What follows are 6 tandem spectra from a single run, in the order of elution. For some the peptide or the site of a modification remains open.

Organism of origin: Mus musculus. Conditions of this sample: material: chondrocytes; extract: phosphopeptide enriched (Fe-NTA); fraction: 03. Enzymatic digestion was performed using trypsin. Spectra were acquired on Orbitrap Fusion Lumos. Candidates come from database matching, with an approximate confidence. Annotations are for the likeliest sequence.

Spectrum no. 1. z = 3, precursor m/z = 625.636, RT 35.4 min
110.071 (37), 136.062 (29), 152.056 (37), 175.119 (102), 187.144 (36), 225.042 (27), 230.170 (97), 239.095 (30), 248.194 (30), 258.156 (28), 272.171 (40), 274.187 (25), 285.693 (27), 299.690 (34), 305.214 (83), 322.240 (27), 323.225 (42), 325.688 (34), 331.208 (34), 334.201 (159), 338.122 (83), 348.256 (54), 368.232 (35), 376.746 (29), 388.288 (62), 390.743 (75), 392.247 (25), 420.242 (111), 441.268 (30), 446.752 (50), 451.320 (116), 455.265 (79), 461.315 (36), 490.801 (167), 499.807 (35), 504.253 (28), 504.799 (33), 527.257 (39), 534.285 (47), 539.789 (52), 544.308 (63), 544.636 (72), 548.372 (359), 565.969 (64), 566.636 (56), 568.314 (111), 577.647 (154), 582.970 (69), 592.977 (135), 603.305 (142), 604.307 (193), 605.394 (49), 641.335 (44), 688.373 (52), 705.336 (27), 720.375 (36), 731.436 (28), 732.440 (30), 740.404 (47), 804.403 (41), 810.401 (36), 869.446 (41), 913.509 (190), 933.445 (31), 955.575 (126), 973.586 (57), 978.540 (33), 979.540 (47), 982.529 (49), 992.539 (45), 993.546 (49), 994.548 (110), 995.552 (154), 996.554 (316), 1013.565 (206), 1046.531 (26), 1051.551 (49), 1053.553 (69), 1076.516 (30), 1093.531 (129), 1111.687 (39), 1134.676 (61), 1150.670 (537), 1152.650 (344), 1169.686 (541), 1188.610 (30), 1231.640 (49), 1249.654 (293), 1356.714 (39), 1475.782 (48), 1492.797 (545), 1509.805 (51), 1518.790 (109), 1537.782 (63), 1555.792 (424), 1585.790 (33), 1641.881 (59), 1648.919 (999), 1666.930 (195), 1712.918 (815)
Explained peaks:
110.071: Imm-H
175.119: y1+
274.187: y2+
299.690: b2++
305.214: whole tag
334.201: b3-H3PO4++
390.743: b4-H3PO4++
455.265: b5-H3PO4++
461.315: b1+
504.253: b5++
504.799: b6-H3PO4++
592.977: parent-H3PO4+++
604.307: parent-CH4SO+++
705.336: y6-CH4SO+
804.403: y7-CH4SO+
933.445: y8-CH4SO+
1046.531: y9-CH4SO+
Rank 1: (tmtpro)-RHS(ph)LEVM(ox)NSM(ox)VR
Posterior probability: 90%
Molecular formula: C67[13C]7H129N22[15N]2O26PS2
Bonds covered: 5 of 11
Order not shown by the fragments: S3-E5, V6-M10

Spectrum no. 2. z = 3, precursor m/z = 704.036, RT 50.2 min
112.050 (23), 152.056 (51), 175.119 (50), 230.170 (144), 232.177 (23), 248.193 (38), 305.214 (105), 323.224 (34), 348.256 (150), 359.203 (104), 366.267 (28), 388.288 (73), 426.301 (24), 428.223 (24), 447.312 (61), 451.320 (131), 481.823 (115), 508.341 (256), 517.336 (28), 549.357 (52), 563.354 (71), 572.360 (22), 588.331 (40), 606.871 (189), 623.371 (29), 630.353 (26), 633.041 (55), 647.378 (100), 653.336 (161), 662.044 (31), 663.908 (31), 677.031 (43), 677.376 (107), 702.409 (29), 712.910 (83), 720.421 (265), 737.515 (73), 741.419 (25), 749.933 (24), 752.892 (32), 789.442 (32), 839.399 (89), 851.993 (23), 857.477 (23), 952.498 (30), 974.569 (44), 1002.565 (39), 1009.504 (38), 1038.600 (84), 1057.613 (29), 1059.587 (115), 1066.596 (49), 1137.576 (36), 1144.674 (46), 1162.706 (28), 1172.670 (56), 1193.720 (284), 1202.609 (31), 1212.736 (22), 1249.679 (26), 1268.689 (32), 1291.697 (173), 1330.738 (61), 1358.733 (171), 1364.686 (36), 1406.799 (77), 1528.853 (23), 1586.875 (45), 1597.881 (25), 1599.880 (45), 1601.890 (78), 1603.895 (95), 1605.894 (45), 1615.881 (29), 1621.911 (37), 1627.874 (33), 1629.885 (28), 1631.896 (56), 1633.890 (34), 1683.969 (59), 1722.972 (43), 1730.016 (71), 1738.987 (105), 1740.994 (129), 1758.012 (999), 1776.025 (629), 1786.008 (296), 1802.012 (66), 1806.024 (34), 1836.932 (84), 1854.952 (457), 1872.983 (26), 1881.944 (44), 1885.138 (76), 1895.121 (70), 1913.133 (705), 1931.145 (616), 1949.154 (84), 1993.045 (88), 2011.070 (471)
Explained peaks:
305.214: whole tag
447.312: b2++
451.320: y1+
481.823: b3-H3PO4++
508.341: y2+
563.354: b4-H3PO4++
623.371: y3+
702.409: y4-H2O+
720.421: y4+
737.515: b1+
752.892: b7-H3PO4++
789.442: y5-H3PO4+
952.498: y6-H3PO4+
Rank 1: (tmtpro)-K(tmtpro)RS(ph)YS(ph)PDGK(tmtpro)
Posterior probability: 90%
Molecular formula: C68[13C]21H149N17[15N]6O30P2
Bonds covered: 6 of 8
Order not shown by the fragments: S3-S5

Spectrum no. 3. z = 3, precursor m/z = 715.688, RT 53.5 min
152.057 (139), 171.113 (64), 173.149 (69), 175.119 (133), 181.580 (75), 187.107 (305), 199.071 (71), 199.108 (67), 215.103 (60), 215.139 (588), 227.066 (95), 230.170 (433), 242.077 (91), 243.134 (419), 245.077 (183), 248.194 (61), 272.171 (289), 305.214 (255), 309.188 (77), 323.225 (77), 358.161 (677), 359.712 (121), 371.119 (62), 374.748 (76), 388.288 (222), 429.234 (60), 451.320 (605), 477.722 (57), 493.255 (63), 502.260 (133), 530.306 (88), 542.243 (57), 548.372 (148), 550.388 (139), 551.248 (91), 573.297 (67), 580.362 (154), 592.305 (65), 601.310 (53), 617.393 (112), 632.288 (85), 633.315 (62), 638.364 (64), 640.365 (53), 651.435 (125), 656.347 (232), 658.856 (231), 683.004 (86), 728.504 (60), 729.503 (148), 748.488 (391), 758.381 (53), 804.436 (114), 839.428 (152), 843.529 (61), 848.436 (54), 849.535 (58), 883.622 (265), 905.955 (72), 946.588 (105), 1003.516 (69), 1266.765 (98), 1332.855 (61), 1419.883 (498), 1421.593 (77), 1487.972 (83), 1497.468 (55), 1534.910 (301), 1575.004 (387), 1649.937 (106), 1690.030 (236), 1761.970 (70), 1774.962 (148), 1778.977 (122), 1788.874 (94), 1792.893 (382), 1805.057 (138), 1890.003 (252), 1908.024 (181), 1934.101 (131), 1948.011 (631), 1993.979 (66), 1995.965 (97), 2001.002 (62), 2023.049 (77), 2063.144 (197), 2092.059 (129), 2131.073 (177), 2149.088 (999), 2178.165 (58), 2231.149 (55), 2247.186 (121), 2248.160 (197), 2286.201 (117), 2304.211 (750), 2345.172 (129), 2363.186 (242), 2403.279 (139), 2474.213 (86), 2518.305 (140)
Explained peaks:
305.214: whole tag
309.188: b3-H3PO4++
359.712: b4-H3PO4++
374.748: y4++
451.320: y1+
550.388: y2+
551.248: b7-H3PO4++
651.435: y3+
748.488: y4+
849.535: y5+
946.588: y6+
Rank 1: (tmtpro)-RSS(ph)TSS(ph)EPTPTVK(tmtpro)
Posterior probability: 35%
Alternatives: (tmtpro)-RSS(ph)TS(ph)SEPTPTVK(tmtpro) 20%; (tmtpro)-RS(ph)STSS(ph)EPTPTVK(tmtpro) 20%; (tmtpro)-RS(ph)STS(ph)SEPTPTVK(tmtpro) 10%
Too few site-determining ions to place the modification firmly.

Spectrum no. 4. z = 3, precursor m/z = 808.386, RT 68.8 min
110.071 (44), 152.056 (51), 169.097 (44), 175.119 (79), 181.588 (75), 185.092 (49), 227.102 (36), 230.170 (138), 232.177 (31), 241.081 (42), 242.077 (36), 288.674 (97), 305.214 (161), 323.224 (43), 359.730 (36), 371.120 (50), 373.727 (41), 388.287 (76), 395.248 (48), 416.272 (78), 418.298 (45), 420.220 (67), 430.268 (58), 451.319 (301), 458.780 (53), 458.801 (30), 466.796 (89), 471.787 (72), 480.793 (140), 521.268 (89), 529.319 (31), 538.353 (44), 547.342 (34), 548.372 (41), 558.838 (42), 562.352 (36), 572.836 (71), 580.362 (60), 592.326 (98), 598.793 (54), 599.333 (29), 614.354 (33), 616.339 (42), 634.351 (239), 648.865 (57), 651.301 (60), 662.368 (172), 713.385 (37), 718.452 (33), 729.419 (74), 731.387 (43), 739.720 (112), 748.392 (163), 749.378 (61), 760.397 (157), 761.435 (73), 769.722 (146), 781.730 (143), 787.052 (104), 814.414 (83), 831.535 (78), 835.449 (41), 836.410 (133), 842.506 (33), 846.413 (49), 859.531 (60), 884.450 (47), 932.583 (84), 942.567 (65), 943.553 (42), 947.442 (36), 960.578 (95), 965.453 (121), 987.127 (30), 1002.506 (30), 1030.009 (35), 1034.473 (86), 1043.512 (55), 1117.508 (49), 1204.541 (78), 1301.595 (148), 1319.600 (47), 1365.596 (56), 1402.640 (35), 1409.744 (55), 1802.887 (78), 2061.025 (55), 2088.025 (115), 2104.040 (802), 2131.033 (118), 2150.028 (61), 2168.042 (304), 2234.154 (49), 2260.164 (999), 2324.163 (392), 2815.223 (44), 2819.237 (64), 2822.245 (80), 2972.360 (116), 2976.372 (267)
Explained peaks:
175.119: y1+
288.674: b2++
305.214: whole tag
373.727: b4++
420.220: y4+
430.268: b5++
471.787: b6-H2O++
480.793: b6++
521.268: y5+
529.319: b7++
572.836: b8++
616.339: b3-NH3+
634.351: y6+
729.419: b4-NH3+
749.378: y7+
787.052: parent-CH4SO+++
831.535: a5+
836.410: y8+
842.506: b5-NH3+
846.413: b13-H3PO4++
859.531: b5+
932.583: a6+
942.567: b6-H2O+
943.553: b6-NH3+
947.442: y9-H2O+
960.578: b6+
965.453: y9+
1034.473: y10-H3PO4+
1365.596: y13-H3PO4+
Rank 1: (tmtpro)-RDGLLTPSM(ox)S(ph)ESDLTTSGR
Posterior probability: 98%
Molecular formula: C89[13C]7H165N26[15N]2O40PS
Bonds covered: 13 of 18
Order not shown by the fragments: R1-D2, G3-L4, M9-S10, T16-G18

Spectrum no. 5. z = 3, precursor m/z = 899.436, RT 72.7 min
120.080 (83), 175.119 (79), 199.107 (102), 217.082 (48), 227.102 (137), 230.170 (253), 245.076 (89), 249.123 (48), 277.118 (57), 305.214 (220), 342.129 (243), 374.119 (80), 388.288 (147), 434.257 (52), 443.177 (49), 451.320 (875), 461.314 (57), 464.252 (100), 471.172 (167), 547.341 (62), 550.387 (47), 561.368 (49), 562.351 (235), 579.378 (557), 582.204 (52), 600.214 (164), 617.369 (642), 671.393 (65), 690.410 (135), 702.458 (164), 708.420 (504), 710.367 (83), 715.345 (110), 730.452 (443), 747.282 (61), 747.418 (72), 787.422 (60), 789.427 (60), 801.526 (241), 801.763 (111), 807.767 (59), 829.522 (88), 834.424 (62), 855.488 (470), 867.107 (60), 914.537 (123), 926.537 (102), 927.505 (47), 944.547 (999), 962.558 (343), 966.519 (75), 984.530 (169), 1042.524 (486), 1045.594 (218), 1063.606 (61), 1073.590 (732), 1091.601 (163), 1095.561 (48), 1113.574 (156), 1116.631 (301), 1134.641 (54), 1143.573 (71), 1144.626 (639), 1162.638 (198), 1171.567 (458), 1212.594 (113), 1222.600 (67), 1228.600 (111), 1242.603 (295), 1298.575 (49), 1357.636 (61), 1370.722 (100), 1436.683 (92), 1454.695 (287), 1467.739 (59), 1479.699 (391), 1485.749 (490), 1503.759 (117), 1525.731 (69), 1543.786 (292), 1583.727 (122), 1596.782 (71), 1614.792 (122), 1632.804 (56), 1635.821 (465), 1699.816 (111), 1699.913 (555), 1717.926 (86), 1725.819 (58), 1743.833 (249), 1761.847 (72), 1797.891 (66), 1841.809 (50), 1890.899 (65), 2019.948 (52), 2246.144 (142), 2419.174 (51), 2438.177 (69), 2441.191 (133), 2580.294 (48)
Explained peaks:
120.080: Imm-F
199.107: internal PE-CO
217.082: internal DE-CO
227.102: internal PE
245.076: internal DE
249.123: internal EF-CO
277.118: internal EF
305.214: whole tag
342.129: internal PED
374.119: internal EDE
451.320: y1+
461.314: b1+
464.252: b5++
471.172: internal PEDE
561.368: y2-H2O+
562.351: y2-NH3+
579.378: y2+
600.214: internal PEDEE
617.369: b3-H3PO4+
690.410: y3-H2O+
708.420: y3+
715.345: b3+
730.452: b4-H3PO4+
747.282: internal PEDEEF
829.522: b5-H3PO4+
855.488: y4+
927.505: b5+
944.547: b6-H3PO4+
966.519: y5-H2O+
984.530: y5+
1042.524: b6+
1073.590: b7-H3PO4+
1095.561: y6-H2O+
1113.574: y6+
1143.573: a7+
1144.626: b8-H3PO4+
1171.567: b7+
1228.600: y7+
1242.603: b8+
1357.636: y8+
1370.722: b10-H3PO4+
1436.683: y9-H2O+
1454.695: y9+
1485.749: b11-H3PO4+
1525.731: y10+
1583.727: b11+
1614.792: b12-H3PO4+
1743.833: b13-H3PO4+
1841.809: b13+
1890.899: b14-H3PO4+
2019.948: b15-H3PO4+
Rank 1: (tmtpro)-RSS(ph)LVDEAPEDEEFEQK(tmtpro)
Posterior probability: 60%
Alternatives: (tmtpro)-RS(ph)SLVDEAPEDEEFEQK(tmtpro) 35%
Too few site-determining ions to place the modification firmly.

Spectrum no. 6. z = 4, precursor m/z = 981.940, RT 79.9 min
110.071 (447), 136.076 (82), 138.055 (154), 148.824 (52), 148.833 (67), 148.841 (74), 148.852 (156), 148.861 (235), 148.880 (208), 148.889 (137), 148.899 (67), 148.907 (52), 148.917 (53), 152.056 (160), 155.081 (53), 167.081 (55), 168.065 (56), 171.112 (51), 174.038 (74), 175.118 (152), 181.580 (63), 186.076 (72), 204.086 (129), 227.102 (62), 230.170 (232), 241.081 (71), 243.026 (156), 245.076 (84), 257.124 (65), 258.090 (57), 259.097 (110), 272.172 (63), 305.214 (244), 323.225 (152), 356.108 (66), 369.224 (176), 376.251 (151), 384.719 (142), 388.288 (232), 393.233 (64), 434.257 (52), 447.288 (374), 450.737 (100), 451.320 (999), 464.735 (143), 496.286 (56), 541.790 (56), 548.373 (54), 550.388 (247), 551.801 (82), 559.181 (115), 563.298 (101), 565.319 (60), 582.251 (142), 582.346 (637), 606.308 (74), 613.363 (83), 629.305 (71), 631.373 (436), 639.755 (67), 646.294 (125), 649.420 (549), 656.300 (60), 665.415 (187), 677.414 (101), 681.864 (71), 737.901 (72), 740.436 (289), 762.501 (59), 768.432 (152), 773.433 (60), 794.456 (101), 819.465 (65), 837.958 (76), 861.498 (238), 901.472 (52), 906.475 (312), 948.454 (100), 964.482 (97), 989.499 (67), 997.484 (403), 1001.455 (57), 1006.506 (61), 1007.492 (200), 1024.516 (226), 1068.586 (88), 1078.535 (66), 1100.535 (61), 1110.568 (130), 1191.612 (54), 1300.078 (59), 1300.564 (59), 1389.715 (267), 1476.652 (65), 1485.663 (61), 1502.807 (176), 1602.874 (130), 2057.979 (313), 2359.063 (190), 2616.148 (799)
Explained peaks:
110.071: Imm-H
136.076: Imm-Y
175.118: y1+
272.172: y2+
305.214: whole tag
369.224: y3+
376.251: b1+
384.719: b5++
447.288: b2+
464.735: b6++
559.181: internal PC(cam)GED
565.319: y5-NH3+
582.346: y5+
606.308: b9-H3PO4++
613.363: b4-H2O+
631.373: b4+
646.294: b9-H2O++
656.300: internal PETDGR
740.436: a5+
768.432: b5+
997.484: b7-H2O+
1006.506: y9-H2O+
1007.492: y9-NH3+
1024.516: y9+
1078.535: y10-NH3+
1110.568: b8-H2O+
1191.612: y11-NH3+
2057.979: y18+
2359.063: y21+
2616.148: y23+
Rank 1: (tmtpro)-AAPSHC(cam)SLT(ph)PC(cam)GEDYEEEGLELAPETDGRPPR
Posterior probability: 70%
Alternatives: (tmtpro)-AAPSHC(cam)S(ph)LTPC(cam)GEDYEEEGLELAPETDGRPPR 15%
Too few site-determining ions to place the modification firmly.